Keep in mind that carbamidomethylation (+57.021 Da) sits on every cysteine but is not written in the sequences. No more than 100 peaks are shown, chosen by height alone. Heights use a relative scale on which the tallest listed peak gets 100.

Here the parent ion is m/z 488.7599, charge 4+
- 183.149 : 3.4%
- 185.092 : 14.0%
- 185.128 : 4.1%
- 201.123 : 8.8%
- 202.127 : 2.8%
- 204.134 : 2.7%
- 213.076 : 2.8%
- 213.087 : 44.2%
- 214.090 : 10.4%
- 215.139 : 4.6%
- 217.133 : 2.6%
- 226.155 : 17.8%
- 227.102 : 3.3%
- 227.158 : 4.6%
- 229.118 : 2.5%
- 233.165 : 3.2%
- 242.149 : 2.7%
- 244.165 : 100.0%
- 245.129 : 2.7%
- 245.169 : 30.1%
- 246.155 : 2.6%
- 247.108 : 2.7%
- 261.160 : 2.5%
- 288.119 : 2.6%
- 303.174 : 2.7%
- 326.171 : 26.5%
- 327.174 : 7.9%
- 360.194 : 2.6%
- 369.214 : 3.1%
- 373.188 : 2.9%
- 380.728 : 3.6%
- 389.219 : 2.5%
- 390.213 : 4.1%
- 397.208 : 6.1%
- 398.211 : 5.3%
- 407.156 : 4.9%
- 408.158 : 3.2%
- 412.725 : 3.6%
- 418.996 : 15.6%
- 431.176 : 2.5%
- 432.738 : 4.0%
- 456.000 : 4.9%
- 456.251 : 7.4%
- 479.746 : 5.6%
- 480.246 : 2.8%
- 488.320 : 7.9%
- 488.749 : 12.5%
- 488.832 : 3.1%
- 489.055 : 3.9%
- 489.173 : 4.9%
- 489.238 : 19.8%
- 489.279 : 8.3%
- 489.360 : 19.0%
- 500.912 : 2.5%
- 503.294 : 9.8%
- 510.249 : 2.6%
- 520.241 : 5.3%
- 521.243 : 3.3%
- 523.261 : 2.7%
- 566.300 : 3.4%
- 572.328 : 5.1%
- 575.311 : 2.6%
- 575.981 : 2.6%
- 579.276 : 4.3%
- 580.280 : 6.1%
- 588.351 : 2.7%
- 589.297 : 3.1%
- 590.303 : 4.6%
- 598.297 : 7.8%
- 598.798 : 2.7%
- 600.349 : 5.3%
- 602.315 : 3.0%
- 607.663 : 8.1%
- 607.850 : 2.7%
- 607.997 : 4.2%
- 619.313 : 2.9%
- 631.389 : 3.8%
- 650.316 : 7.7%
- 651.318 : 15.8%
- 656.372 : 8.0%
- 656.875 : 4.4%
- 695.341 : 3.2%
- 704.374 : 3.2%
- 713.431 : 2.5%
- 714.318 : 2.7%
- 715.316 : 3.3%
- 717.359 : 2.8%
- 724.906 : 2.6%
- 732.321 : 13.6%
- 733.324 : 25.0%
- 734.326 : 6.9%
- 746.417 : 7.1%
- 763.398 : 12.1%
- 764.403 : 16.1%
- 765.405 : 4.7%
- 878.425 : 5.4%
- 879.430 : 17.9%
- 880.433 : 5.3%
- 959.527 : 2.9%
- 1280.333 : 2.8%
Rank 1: MPFQHPALANVDKLNTR, 90%
Calculated mass: 1951.0098 Da | Mass error: +0.4 ppm | Explained intensity: 11% | Backbone bonds with an ion: 11 of 16 | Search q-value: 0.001 | Taxon: Chaetomium thermophilum | Neutral mass: 1951.010 Da | Order taken from the database: F3-Q4, L8-A9, N10-V11, N15-R17
Peak assignments:
m/z 390.21: y3
m/z 503.29: y4
m/z 631.39: y5
m/z 746.42: y6
m/z 959.53: y8
m/z 572.33: y10^2
m/z 607.85: y11^2
m/z 656.37: y12^2
m/z 724.91: y13^2
m/z 575.31: y15^3
m/z 607.66: y16^3
m/z 456.00: y16^4
m/z 373.19: y3-17
m/z 456.25: y16^4+i
m/z 608.00: y16^3+i
m/z 656.88: y12^2+i

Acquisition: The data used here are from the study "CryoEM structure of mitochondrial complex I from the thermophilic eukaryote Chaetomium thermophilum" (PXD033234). The sample material stems from Thermochaetoides thermophila. Recorded for this sample: material: purified mitochondrial complex I. Protein digestion was performed with trypsin. Instrument = Orbitrap Fusion Lumos; fragmentation = HCD.